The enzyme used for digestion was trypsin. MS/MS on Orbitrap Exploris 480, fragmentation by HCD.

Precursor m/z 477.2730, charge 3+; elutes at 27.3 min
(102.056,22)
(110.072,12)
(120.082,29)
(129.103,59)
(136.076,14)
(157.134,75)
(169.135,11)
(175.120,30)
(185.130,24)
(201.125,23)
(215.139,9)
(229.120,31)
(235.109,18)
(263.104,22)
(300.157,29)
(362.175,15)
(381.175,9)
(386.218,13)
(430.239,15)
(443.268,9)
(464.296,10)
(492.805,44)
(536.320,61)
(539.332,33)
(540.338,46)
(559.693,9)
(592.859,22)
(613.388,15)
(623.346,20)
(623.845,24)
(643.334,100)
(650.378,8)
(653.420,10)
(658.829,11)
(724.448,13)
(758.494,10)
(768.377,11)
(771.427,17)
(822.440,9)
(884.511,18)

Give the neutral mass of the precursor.
In daltons, 1428.797, from (m/z − 1.00728) × 3.

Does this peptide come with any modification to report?
No reportable modification.

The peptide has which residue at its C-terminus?
Arginine [R].

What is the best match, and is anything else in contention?
ALDFVLKPFSHR (firm, 99%)

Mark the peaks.
ion	m/z
y1 +R	175.120
y5	643.334
y6 +K	771.427
y6^2	386.218
y10^2	623.346
b2 +AL	185.130
b3 +D	300.157
a2	157.134
internal DFV	362.175
imm H	110.072
imm F	120.082
y10^2 13C	623.845

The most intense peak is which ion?
Peak at m/z 643.334, assigned y5: the last 5 residues (PFSHR), charge 1+.